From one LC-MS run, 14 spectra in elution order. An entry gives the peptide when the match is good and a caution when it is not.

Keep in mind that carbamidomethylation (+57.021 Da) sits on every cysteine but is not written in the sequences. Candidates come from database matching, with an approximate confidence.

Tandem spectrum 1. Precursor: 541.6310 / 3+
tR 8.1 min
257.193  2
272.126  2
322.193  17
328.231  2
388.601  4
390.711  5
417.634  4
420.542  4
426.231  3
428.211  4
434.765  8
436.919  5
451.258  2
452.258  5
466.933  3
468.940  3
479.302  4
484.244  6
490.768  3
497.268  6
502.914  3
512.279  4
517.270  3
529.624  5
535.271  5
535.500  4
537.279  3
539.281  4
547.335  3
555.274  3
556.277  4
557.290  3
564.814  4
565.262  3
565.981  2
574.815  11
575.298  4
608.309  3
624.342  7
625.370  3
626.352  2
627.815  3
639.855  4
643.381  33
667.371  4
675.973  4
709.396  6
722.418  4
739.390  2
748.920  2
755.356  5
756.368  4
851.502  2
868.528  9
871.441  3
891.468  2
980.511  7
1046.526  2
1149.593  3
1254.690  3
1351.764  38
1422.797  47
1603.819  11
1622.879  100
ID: AEAPKEEPKPAEAKK
Confidence: 99%
Protein's organism: Brucella abortus
Ions assigned: b3 272.13, y6^2 322.19, y8^2 434.77, y12^3 451.26, internal-PKEE 484.24, y9-17^2 490.77, b5 497.27, b10^2 539.28, b6-18 608.31, y6-18 625.37, y6-17 626.35, y6 643.38, y12-18^2 667.37, b7 755.36, y8-17 851.50, y8 868.53, b9 980.51, y11 1254.69, y12 1351.76, y13 1422.80, p 1622.88

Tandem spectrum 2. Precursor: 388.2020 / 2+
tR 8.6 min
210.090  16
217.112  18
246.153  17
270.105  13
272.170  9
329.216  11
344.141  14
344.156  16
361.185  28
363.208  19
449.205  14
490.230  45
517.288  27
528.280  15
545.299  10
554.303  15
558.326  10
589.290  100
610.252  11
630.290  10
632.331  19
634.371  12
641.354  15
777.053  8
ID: SVVEDAR
Confidence: 99%
Protein's organism: Brucella abortus
Ions assigned: y2 246.15, y3-17 344.16, y3 361.19, y4 490.23, y5 589.29

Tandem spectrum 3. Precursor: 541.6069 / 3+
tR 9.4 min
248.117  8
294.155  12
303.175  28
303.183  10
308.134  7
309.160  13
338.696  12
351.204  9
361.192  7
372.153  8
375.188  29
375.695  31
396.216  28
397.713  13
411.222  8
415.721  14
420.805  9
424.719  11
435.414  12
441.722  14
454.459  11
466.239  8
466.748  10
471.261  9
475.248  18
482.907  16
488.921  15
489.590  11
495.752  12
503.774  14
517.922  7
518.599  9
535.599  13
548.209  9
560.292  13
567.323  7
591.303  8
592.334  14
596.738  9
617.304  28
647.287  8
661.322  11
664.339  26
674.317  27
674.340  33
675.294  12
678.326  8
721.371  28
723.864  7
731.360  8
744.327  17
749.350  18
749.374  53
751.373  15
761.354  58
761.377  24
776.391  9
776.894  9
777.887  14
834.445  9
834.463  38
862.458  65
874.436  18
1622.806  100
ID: ASHRPAELSGGEQQR
Confidence: 99%
Protein's organism: Brucella abortus
Ions assigned: y2 303.18, internal-GGEQ 372.15, b7^2 375.19, internal-PAEL 411.22, b9-18^2 466.24, b9^2 475.25, y14^3 517.92, p-18^3 535.60, y5 617.30, y12^2 664.34, y6 674.32, a7 721.37, y13-18^2 723.86, b7-18 731.36, y7-17 744.33, b7 749.37, y7 761.35, y14^2 776.39, y14^2 isotope 776.89, a8 834.46, b8 862.46, y8 874.44, p 1622.81

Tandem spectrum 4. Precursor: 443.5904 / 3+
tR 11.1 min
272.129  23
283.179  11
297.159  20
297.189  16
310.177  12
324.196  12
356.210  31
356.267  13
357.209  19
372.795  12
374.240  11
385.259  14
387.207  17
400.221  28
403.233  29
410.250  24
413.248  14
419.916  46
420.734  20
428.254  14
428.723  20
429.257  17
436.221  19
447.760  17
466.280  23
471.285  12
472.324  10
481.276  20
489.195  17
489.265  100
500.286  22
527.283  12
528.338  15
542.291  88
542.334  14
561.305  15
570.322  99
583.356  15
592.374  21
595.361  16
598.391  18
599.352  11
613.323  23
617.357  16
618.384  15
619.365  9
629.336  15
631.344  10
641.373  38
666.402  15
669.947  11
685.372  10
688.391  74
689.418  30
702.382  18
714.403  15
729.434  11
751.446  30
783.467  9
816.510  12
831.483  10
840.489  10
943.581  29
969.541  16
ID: AADKLAAAKAEAAK
Confidence: 90%
Protein's organism: Brucella abortus
Ions assigned: internal-DKL 357.21, y4-18 400.22, b10-17^2 447.76, b5-18 481.28, y5 489.27, b6 570.32, y6-18 599.35, y6 617.36, y7 688.39, b9 840.49

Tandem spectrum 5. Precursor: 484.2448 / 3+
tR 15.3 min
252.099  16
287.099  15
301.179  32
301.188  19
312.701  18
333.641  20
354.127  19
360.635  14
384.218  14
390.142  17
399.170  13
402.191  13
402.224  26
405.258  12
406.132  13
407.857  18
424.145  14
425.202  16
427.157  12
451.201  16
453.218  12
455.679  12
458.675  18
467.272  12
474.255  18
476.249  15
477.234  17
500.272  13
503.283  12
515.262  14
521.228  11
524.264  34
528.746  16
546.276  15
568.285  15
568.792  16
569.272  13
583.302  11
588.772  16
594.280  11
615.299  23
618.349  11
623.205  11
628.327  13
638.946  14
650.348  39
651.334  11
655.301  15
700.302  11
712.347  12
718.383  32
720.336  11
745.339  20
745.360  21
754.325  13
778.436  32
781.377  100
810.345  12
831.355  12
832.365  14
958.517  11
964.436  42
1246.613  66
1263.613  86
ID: SVEANGDKFTTPGK
Confidence: 90%
Protein's organism: Brucella abortus
Ions assigned: internal-NGD 287.10, y3 301.19, y4-18 384.22, y5 503.28, y10-17^2 524.26, y11^2 568.29, y11^2 isotope 568.79, b12-18^2 615.30, y6 650.35, y7 778.44, y12-18 1246.61

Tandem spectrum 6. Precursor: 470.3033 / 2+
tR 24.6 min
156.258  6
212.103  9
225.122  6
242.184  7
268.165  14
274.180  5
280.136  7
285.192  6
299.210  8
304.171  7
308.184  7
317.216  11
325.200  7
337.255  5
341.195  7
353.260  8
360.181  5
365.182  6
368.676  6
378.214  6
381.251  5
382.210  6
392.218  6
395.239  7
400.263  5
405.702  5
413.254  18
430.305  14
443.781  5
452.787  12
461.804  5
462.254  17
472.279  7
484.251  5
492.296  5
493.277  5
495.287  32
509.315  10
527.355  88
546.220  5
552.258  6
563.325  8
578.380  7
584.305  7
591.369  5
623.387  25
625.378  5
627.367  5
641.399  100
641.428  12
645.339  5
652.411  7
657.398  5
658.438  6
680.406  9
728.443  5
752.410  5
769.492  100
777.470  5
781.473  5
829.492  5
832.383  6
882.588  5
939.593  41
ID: GIKNPLGLK
Confidence: 99%
Protein's organism: Brucella abortus
Ions assigned: internal-NP 212.10, y2-18 242.18, internal-PLG 268.17, b3 299.21, y3 317.22, internal-PLGL 381.25, internal-NPLG 382.21, b4-18 395.24, b4 413.25, y4 430.31, b5-18 492.30, b5-17 493.28, y5 527.36, b6 623.39, y6 641.40, a7 652.41, b7 680.41, y7 769.49, y8 882.59, p 939.59

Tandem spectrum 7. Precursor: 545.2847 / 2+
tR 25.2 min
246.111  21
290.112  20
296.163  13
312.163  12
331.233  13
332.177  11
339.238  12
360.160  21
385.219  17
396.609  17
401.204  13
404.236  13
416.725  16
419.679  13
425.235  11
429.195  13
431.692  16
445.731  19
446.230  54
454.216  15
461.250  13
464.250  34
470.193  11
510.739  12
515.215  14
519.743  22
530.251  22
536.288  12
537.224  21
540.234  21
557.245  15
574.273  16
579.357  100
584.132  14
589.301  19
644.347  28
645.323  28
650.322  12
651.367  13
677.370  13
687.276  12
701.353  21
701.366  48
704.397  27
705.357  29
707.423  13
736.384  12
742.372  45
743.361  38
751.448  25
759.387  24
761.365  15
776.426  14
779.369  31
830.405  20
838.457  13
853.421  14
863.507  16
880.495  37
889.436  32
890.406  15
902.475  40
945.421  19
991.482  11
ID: SIFPAQPSDK
Confidence: 99%
Protein's organism: Brucella abortus
Ions assigned: y4-17 429.20, y4 446.23, y5 574.27, b6 644.35, y6 645.32, y7 742.37, y8 889.44

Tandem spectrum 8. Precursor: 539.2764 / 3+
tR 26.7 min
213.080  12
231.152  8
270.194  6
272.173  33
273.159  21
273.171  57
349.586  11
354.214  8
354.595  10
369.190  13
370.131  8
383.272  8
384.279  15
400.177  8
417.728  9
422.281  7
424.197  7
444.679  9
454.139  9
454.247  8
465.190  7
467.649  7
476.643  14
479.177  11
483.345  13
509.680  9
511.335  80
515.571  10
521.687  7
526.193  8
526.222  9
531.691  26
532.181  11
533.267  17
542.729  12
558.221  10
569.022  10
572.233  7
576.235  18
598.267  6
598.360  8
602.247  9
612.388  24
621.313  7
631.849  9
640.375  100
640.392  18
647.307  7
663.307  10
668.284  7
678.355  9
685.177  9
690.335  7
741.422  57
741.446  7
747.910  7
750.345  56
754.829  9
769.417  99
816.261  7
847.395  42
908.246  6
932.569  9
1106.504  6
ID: RILQEEPSEFDPR
Confidence: 99%
Protein's organism: Brucella abortus
Ions assigned: b2 270.19, y2 272.17, y3-18 369.19, b3 383.27, y7^2 424.20, internal-SEFD 479.18, b4 511.34, p-18^3 533.27, b5 640.38, y5 663.31, a6 741.42, y6 750.35, b6 769.42, y7 847.40

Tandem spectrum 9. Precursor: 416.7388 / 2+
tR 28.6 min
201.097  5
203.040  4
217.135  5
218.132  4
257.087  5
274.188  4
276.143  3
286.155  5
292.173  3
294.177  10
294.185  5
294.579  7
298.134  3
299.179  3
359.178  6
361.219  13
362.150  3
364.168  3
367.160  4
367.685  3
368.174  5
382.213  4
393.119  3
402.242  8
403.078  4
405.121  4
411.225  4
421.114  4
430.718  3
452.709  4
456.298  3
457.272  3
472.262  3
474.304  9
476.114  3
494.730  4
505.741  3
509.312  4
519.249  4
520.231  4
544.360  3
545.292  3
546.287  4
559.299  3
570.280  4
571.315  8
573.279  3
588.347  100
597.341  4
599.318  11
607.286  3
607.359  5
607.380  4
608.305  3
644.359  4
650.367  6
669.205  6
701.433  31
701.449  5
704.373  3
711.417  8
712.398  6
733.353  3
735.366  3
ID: MLNISVR
Confidence: 99%
Protein's organism: Brucella abortus
Ions assigned: a2 217.14, y2 274.19, b3 359.18, y3 361.22, y4-18 456.30, y4-17 457.27, b4 472.26, y4 474.30, b5 559.30, y5-17 571.32, y5 588.35, y6 701.43

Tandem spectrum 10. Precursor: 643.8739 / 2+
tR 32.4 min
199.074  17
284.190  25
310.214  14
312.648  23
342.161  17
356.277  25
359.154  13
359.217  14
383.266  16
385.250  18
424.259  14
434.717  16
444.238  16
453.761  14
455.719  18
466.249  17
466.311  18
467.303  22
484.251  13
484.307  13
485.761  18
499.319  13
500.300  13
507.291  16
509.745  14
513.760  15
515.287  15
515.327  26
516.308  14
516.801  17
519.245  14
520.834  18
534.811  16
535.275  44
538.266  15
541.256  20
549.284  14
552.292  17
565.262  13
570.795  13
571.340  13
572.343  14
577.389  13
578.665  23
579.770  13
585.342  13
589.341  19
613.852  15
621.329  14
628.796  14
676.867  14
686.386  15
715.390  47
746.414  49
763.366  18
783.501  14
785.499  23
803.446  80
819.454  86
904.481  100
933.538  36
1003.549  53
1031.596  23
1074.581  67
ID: VIAVTGGSSGLGLR
Confidence: 90%
Protein's organism: Brucella abortus
Ions assigned: b4 383.27, y10-17^2 444.24, b5-18 466.31, b5 484.31, y5 515.33, y6-17 585.34, y8 746.41, y9 803.45, y10 904.48, y11 1003.55, y12 1074.58

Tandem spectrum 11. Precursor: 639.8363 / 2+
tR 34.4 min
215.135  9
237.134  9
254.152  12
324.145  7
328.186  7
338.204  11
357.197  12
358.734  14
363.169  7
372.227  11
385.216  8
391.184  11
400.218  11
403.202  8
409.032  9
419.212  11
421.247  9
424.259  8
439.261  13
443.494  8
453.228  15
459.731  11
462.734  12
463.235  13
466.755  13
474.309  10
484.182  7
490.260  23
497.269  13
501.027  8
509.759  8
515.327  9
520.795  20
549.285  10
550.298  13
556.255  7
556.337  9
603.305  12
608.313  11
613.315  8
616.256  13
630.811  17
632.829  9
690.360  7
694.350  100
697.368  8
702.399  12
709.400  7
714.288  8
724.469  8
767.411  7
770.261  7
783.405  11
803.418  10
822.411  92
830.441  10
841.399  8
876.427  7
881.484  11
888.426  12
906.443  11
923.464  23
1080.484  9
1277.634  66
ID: ELLTQGFVESR
Confidence: 90%
Protein's organism: Brucella abortus
Ions assigned: a2 215.14, b3-18 338.20, internal-LTQG 400.22, y7-17^2 403.20, b4-18 439.26, y8-18^2 453.23, y4 490.26, y6 694.35, y7 822.41, y8-17 906.44, y8 923.46

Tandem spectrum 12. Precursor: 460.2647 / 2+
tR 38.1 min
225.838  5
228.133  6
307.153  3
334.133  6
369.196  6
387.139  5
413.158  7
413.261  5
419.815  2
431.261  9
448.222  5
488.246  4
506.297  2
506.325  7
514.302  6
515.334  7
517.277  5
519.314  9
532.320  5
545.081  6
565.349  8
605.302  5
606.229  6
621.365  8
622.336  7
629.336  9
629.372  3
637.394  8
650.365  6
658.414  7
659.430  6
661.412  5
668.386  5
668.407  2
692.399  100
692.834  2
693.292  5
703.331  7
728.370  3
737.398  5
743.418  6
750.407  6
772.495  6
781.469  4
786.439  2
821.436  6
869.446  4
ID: GGLDAFLVK
Confidence: 65%
Ions assigned: b3 228.13, y4 506.33, y6 692.40

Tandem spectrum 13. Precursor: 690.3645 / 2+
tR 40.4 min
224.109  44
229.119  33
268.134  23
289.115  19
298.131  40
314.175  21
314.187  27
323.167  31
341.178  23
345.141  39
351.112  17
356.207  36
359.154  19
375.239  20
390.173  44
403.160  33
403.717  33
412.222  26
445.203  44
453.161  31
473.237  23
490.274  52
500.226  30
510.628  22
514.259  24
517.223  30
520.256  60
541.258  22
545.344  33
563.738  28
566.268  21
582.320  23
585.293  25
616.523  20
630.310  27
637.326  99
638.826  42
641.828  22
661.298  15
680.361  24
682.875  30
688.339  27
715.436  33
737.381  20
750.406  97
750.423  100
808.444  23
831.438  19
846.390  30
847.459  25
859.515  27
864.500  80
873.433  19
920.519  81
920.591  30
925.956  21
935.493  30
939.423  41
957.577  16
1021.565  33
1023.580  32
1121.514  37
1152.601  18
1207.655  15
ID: ATGETGILFDSLR
Confidence: 99%
Protein's organism: Brucella abortus
Ions assigned: internal-GETG 345.14, b4 359.15, y3 375.24, y4-17 473.24, b6 517.22, b7 630.31, y5 637.33, y6 750.41, y8 920.52, y9 1021.57

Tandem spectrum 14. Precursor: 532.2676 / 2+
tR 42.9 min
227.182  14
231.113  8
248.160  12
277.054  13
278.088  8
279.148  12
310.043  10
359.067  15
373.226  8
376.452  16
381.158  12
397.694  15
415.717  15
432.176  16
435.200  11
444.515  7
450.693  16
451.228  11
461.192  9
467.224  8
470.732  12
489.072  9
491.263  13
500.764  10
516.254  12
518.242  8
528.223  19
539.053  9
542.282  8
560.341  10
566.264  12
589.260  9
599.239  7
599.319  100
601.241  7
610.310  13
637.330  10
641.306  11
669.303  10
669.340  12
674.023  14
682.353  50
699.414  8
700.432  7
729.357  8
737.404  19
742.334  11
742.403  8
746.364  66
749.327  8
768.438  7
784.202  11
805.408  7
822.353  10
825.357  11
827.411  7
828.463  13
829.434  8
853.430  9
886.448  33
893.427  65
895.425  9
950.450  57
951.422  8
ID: LGFM(+15.99)GFFTK
Confidence: 99%
Protein's organism: Brucella abortus
Ions assigned: y2 248.16, y5 599.32, b6 669.30, y6-64 682.35, y6 746.36, b8-64 853.43, y8-64 886.45, y7 893.43, y8 950.45

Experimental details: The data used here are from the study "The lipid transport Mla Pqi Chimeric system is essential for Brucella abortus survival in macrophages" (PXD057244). This sample is of Brucella abortus origin. Sample details: material: cell lysate; extract: Strep-tag affinity pull-down of MpcA (MagStrep XT beads). Digestion: trypsin. Mass spectrometer: timsTOF Pro.